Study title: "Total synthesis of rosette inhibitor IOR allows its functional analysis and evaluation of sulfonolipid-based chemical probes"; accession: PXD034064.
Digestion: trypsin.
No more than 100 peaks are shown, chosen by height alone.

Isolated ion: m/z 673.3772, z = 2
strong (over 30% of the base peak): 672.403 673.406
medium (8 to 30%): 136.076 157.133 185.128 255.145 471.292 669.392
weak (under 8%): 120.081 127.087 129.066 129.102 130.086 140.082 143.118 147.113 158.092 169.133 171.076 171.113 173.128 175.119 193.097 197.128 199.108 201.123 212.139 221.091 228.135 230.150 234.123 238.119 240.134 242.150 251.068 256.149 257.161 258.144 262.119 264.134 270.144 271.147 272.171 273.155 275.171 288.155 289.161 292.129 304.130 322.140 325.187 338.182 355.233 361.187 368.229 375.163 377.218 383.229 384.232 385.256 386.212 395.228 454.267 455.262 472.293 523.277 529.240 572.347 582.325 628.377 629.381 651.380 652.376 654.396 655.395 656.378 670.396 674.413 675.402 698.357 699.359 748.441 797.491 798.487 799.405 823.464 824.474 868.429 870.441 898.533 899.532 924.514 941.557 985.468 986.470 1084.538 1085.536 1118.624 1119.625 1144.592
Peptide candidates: not identified
Precursor neutral mass: 1344.740 Da